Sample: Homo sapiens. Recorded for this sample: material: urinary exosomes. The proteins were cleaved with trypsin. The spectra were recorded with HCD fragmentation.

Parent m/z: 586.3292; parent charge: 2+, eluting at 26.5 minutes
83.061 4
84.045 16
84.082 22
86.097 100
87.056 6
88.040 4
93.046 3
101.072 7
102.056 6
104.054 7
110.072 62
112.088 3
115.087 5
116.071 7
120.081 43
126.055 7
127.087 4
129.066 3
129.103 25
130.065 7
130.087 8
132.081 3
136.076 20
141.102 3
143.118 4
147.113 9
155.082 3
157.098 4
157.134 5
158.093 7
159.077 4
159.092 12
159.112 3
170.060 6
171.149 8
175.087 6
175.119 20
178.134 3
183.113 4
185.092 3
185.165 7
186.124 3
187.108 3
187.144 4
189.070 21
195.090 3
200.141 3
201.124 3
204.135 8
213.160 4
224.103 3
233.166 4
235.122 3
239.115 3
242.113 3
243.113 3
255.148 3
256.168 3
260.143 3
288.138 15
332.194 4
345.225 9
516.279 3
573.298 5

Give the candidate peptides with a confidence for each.
MGVVIVGPSGAGK (confidence 99%)

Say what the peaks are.
86.097: immonium L/I, 129.103: y1-H2O, 84.082: immonium K-NH3, 189.070: b2, 288.138: b3, 147.113: y1, 204.135: y2, 130.087: y1-NH3, 104.054: immonium M, 573.298: y7, 332.194: y4, 256.168: int GVV, 186.124: y2-H2O, 516.279: y6, 260.143: a3, 187.108: y2-NH3, 224.103: int GPS-H2O, 242.113: int GPS

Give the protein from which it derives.
Cytoplasmic dynein 2 heavy chain 1 (DYNC2H1, Q8NCM8), residues 1973 to 1985.